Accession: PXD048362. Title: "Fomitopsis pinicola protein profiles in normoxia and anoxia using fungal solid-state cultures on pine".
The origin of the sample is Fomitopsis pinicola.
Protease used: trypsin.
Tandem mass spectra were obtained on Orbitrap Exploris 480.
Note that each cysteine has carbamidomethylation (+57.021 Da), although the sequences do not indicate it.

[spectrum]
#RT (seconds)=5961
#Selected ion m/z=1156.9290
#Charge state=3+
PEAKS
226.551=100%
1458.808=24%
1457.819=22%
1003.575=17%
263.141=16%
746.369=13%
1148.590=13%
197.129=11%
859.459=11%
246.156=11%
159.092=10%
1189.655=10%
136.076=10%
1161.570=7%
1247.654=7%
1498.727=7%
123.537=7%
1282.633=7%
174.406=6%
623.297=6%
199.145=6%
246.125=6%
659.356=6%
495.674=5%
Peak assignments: 246.156 = y2 +AR | 659.356 = y6 | 746.369 = y7 +S | 859.459 = y8 +L | 1148.590 = y11 +AAF | 1457.819 = y14 +PVI | 136.076 = imm(Y) | 159.092 = imm(W)
Best hit: YSVAVDDVWLPVYGTSASTPVIAAFLSAINDAR
Probability: 60%
Lower-ranked matches: something unlisted, probability 40%
Measured neutral mass: 3467.765 Da